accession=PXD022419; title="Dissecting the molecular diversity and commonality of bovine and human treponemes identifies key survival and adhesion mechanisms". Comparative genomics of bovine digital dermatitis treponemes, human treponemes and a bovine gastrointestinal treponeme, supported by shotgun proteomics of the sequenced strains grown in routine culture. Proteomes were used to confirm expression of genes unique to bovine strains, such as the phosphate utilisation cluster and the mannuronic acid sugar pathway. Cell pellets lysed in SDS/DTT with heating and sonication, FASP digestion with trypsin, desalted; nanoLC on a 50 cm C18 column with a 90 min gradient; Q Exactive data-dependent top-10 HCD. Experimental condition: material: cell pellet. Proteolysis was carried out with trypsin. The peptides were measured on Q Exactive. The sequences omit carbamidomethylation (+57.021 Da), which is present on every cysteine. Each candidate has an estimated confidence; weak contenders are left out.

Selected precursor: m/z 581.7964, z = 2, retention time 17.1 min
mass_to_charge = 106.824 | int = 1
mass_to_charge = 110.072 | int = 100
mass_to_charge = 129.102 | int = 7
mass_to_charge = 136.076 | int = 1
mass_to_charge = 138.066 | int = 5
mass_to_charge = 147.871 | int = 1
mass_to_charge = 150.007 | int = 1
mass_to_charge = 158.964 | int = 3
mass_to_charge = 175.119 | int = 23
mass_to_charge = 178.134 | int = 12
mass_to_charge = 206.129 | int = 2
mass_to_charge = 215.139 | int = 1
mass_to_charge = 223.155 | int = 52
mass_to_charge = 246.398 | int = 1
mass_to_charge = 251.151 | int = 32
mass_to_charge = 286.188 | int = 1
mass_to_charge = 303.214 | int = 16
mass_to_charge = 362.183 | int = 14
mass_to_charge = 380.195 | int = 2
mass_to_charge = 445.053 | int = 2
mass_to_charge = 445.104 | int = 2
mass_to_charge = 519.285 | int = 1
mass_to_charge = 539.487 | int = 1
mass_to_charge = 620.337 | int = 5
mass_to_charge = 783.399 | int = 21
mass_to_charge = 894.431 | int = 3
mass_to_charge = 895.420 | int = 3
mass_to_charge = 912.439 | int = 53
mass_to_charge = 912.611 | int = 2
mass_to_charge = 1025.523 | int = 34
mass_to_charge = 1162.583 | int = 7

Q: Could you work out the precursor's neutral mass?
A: Using (m/z − 1.00728) × 2, the mass is 1161.578 Da.

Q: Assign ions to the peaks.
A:
175.119	y1 +R
303.214	y2 +K
519.285	y4 +SE
620.337	y5 +T
783.399	y6 +Y
912.439	y7 +E
1025.523	y8 +L
251.151	b2 +HL
380.195	b3 +E
286.188	y2-NH3
894.431	y7-H2O
895.420	y7-NH3
362.183	b3-H2O
223.155	a2
1162.583	precursor
110.072	imm H
136.076	imm Y

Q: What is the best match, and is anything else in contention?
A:
* HLEYTSEKR: 99%